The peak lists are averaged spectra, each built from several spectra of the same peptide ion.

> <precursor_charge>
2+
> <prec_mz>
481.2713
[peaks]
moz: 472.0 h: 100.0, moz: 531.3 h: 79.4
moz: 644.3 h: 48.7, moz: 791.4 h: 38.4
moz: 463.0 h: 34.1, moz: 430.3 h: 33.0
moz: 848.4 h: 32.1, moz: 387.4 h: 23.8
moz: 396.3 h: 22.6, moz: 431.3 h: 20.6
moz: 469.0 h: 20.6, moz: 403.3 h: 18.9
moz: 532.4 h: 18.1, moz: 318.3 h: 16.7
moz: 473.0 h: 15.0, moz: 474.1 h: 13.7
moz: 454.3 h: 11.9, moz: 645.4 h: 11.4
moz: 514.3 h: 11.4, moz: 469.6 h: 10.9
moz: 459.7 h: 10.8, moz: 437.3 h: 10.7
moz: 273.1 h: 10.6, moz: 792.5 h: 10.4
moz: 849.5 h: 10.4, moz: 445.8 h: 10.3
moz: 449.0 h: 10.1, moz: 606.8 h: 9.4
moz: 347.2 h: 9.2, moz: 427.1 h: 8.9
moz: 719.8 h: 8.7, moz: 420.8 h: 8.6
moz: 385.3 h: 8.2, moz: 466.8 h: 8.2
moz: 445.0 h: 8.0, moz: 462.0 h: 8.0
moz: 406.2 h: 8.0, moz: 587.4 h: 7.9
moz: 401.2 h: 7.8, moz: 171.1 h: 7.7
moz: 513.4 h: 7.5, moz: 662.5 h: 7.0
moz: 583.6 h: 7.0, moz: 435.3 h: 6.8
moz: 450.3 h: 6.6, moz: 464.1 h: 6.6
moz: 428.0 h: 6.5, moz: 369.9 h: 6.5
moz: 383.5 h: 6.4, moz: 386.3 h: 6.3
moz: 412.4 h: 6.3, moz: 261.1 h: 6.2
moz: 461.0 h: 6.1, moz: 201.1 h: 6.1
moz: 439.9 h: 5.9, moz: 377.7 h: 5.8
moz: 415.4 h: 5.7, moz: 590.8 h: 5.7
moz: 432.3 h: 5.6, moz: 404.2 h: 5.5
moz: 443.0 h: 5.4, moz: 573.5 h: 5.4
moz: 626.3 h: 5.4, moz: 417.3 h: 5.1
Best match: IGFLTPADK
Assignment confidence: 99%
Runners-up: n/a
Mods: none
Matched intensity: 48%
Cleavages seen: 5 of 8
Protein match: Vitamin H transporter 1 (vht1, O13880)
Residues: 307-315
Organism: Schizosaccharomyces pombe
Order taken from the database: P6-K9
Marked peaks: y4 at 430.3 | y5 at 531.3 | y6 at 644.3 | y7 at 791.4 | y7++ at 396.3 | y8 at 848.4 | b2 at 171.1 | b3 at 318.3 | y5-H2O at 513.4 | y6-H2O at 626.3 | b5-H2O or y5-NH3 at 514.3 | precursor-H2O++ at 472.0 | y6 iso1 at 645.4 | y7 iso1 at 792.5 | y8 iso1 at 849.5

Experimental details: The biological material was derived from Schizosaccharomyces pombe. Ions fragmented via CID. MS2 resolution: low (0.5 m/z tolerance).